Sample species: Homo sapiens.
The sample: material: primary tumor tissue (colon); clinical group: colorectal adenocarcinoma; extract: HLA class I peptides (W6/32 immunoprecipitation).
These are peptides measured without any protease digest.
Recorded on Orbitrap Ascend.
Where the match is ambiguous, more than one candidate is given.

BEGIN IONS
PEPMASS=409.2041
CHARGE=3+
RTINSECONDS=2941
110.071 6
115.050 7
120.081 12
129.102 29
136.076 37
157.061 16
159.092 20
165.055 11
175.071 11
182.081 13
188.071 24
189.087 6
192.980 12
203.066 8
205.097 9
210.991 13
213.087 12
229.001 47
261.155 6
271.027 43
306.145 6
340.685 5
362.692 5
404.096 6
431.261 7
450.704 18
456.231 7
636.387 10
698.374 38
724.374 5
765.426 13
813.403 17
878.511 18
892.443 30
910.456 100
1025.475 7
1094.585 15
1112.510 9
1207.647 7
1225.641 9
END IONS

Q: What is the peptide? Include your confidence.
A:
1. ISDPDVRHTW	99%

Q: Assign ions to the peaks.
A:
* 110.071 = imm. H
* 159.092 = imm. W
* 205.097 = y1
* 306.145 = y2
* 340.685 = y5-H2O^2
* 698.374 = y5
* 813.403 = y6
* 892.443 = y7-H2O
* 910.456 = y7
* 1025.475 = y8
* 1112.510 = y9
Probably co-isolated: MSEIEAKVRY (3+), giving y1 182.081, y5 636.387, y6 765.426, y7 878.511, y9 1094.585